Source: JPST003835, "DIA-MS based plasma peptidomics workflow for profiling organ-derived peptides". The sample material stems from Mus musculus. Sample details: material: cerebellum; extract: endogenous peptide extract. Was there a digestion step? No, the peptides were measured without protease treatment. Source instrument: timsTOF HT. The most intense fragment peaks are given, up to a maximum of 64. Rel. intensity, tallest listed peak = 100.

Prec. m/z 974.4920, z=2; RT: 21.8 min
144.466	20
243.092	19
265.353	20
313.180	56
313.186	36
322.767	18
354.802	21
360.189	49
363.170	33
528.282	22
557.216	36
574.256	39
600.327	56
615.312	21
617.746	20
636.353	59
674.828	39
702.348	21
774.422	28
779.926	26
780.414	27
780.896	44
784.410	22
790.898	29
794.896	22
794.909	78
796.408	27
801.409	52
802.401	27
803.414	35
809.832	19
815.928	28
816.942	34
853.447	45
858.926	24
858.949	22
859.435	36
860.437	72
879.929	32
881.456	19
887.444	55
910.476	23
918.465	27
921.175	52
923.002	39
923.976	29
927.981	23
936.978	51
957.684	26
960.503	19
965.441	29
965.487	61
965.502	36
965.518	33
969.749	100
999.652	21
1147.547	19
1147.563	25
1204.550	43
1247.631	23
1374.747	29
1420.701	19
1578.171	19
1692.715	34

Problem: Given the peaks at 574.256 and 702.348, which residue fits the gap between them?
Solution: A difference of 128.092 is observed; it matches lysine (K), residue mass 128.095.

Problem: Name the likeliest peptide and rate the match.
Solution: [Acetyl]-AEFPSKVSTRTSSPAQGVG
Conf.: 99%

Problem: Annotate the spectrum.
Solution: 313.186 [internal PSK], 360.189 [y4], 528.282 [y6], 574.256 [b5], 615.312 [y7], 702.348 [b6], 779.926 [y16++], 794.896 [b15++], 801.409 [b7], 853.447 [y17++], 858.926 [b16++], 859.435 [b16++ M+1], 887.444 [b17++], 927.981 [b18-H2O++], 936.978 [b18++], 965.487 [parent-H2O++], 1147.563 [y12], 1374.747 [y14], 1420.701 [b13]

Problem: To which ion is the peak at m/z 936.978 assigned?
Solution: Assignment for m/z 936.978: b18++, i.e. the first 18 residues (AEFPSKVSTRTSSPAQGV), charge 2+.

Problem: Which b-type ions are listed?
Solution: b5, b6, b7, b13, b15, b16, b17 and b18.

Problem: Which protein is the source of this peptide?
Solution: Plasmolipin (Pllp, Q9DCU2), residues 2 to 20.

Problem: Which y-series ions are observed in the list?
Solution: y4, y6, y7, y12, y14, y16 and y17.